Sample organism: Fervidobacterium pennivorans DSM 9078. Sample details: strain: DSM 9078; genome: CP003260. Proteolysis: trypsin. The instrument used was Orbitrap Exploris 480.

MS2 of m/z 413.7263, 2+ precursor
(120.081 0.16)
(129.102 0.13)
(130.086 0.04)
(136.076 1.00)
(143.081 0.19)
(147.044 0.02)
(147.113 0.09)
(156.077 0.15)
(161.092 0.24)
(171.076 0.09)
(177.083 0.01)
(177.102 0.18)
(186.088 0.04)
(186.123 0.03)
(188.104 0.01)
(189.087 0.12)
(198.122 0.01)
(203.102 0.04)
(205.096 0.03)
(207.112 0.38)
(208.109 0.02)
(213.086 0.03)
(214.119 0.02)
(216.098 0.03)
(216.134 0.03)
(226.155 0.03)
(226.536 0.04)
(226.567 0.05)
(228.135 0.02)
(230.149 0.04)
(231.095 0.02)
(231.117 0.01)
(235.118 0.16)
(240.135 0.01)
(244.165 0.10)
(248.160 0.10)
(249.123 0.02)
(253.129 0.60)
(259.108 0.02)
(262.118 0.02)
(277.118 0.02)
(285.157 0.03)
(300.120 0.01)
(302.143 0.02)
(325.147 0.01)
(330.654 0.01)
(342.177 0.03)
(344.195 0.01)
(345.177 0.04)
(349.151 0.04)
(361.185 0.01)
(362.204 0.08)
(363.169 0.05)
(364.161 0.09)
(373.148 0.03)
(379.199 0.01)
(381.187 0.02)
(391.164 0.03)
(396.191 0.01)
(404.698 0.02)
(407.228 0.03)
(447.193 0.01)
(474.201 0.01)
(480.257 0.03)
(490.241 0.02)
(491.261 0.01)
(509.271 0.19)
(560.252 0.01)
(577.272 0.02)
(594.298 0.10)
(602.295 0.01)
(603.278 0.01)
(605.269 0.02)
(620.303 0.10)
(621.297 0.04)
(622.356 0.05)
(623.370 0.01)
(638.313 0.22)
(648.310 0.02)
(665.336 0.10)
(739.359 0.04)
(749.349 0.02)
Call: GFSKYPK (prob. 0.90)
Modified residues: none | Molecular formula: C40H59N9O10 | Explained intensity: 31% | Backbone bonds with an ion: 4 of 6 | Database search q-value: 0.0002 | Species: Fervidobacterium pennivorans | Stretches of unproven order: G1-F2, S3-K4
Ion assignments: 120.081 = imm(F), 129.102 = y1-H2O, 130.086 = y1-NH3, 136.076 = imm(Y), 147.113 = y1, 177.102 = a2, 205.096 = b2, 226.155 = y2-H2O, 244.165 = y2, 361.185 = internal SKY-H2O, 379.199 = internal SKY, 407.228 = y3, 622.356 = y5
Probably mixed in: STEFNTK [z=2] - 189.087 = b2, 248.160 = y2, 362.204 = y3, 509.271 = y4, 638.313 = y5, 739.359 = y6